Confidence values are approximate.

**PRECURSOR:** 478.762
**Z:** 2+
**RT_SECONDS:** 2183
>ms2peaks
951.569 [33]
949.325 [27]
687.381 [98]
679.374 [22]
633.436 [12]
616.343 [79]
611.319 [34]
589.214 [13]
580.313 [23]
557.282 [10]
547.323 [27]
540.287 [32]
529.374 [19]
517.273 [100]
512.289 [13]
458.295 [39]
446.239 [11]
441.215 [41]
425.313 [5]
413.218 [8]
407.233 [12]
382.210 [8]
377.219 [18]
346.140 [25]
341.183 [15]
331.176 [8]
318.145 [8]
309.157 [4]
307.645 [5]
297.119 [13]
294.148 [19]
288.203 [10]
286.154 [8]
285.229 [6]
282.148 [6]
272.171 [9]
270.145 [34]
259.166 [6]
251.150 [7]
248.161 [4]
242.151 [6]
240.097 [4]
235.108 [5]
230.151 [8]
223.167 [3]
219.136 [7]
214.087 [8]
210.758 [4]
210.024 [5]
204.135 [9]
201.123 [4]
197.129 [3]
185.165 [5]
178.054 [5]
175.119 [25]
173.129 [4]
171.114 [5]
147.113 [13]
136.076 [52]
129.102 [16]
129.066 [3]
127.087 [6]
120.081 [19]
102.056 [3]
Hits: {"[+27.9949]-IQAVAEAAR": "90%"}
Modifications: formylation on the N-terminus
Explained intensity: 34%
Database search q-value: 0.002
Protein's organism: Chlamydomonas reinhardtii
Precursor neutral mass: 955.509 Da
Peak assignments: 102.056 -> Imm-E, 175.119 -> y1+, 242.151 -> a2+, 270.145 -> b2+, 341.183 -> b3+, 446.239 -> y4+, 517.273 -> y5+, 616.343 -> y6+, 687.381 -> y7+

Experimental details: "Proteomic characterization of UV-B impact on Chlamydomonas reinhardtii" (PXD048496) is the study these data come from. Sampled organism(s): Chlamydomonas reinhardtii. Cells disrupted with glass beads; membrane-enriched pellet solubilized in SDS/Laemmli, stacked in NuPAGE gel, in-gel trypsin digestion; nanoLC-MS/MS on a C18 column with 120-min gradient, Q Exactive HF, label-free. Recorded for this sample: material: cells, membrane-enriched pellet; treatment: UV-B; time: 16 h; medium: High Salt Medium. Digestion of the proteins employed trypsin. Instrument used: Q Exactive HF.